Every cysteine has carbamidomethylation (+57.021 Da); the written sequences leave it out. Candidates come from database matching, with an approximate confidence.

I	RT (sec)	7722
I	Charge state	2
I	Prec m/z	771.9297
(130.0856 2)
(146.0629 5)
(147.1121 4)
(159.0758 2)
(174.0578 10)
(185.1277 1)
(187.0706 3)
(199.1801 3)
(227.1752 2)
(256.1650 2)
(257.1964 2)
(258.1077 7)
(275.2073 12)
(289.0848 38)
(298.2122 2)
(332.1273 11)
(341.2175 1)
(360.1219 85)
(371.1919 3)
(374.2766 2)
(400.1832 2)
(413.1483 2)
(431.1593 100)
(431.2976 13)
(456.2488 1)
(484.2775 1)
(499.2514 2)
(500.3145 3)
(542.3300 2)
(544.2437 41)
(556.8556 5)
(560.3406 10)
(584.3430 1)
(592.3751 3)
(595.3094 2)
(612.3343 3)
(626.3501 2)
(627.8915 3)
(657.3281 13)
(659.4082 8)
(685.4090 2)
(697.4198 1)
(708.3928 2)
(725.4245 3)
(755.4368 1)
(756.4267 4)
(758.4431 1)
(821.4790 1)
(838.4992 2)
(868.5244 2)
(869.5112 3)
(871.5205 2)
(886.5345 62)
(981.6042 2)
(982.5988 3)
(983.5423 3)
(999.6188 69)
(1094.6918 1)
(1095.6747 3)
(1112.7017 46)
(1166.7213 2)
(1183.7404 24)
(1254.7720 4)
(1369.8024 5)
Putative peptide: (ac)-MDAALLLNVEGVKK
Reliability: high, 99%
Other contenders: -
Modified residues: acetylation on the N-terminus; Molecular formula: C68H119N17O21S; Intensity explained: 96%
Peak labels: y1-NH3 = 130.0856, a1 = 146.0629, y1 = 147.1121, int(DA-CO) = 159.0758, b1 = 174.0578, int(AL) = 185.1277, int(DA) = 187.0706, int(LL-CO) = 199.1801, int(LL) = 227.1752, int(AAL) = 256.1650, y2-H2O = 257.1964, int(DAA) = 258.1077, y2 = 275.2073, b2 = 289.0848, int(ALL) = 298.2122, a3 = 332.1273, int(LLN) = 341.2175, b3 = 360.1219, int(DAAL) = 371.1919, y3 = 374.2766, int(NVEG) = 400.1832, b4-H2O = 413.1483, b4 = 431.1593, y4 = 431.2976, y9++ = 500.3145, y5-H2O = 542.3300, b5 = 544.2437, y10++ = 556.8556, y5 = 560.3406, y11++ = 592.3751, y12++ = 627.8915, b6 = 657.3281, y6 = 659.4082, y13++ = 685.4090, y7-H2O = 755.4368, y7-NH3 = 756.4267, y8-H2O = 868.5244, y8-NH3 = 869.5112, y8 = 886.5345, y9-H2O = 981.6042, y9-NH3 = 982.5988, y9 = 999.6188, y10-H2O = 1094.6918, y10-NH3 = 1095.6747, y10 = 1112.7017, y11-NH3 = 1166.7213, y11 = 1183.7404, y12 = 1254.7720, y13 = 1369.8024

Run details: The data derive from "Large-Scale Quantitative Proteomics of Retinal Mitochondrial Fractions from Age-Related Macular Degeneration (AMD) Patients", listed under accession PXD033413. Sample species: Homo sapiens. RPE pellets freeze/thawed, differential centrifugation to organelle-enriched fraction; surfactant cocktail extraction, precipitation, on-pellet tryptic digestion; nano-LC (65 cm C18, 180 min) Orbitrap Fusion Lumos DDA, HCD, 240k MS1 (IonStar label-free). Sample conditions: material: retinal pigment epithelium, organelle-enriched fraction; clinical group: early AMD (Minnesota Grading System stage 2). The digesting enzyme was trypsin. The mass spectrometer was Orbitrap Fusion Lumos.